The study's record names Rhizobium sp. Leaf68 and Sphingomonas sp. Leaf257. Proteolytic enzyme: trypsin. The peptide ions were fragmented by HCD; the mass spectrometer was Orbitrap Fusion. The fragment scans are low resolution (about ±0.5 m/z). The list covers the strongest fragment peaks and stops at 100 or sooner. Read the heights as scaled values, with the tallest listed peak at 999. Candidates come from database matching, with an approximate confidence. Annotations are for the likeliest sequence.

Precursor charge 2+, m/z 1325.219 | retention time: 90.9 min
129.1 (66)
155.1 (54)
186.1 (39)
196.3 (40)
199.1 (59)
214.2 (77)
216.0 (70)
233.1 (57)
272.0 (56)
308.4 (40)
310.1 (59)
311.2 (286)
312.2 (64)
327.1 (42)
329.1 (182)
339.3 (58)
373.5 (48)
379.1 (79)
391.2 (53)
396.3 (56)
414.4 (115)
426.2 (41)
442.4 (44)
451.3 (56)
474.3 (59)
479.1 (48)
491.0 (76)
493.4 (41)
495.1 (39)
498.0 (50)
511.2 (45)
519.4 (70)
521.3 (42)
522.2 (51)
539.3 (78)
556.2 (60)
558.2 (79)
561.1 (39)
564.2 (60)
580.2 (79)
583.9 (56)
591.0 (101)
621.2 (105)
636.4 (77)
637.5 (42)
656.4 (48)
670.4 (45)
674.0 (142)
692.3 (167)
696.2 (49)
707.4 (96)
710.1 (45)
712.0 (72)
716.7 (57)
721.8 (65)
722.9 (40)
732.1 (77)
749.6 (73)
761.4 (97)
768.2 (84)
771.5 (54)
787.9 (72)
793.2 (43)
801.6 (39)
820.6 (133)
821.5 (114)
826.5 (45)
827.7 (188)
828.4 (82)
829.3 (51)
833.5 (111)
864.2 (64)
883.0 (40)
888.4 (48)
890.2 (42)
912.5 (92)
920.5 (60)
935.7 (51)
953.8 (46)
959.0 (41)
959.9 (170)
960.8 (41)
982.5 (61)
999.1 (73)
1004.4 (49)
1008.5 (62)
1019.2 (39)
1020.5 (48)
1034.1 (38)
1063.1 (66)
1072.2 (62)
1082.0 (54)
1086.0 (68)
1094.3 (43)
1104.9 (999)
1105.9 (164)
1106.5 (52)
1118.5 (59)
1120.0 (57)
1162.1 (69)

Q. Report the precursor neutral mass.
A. First m/z − 1.00728, then × 2: 2648.423 Da.

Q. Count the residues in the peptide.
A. The peptide has 26 residues.

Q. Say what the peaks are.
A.
451.3 → y3
580.2 → y4
833.5 → y7
920.5 → y8
1118.5 → y10
1104.9 → y22(2+)
329.1 → b3
539.3 → b5
636.4 → b6
749.6 → b7
820.6 → b8
311.2 → b3-H2O
521.3 → b5-H2O
522.2 → b5-NH3
414.4 → a4
637.5 → b6 13C

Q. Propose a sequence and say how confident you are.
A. LSQLPPLAGGAQPTLSPTSPVGEIYR (confidence 99%)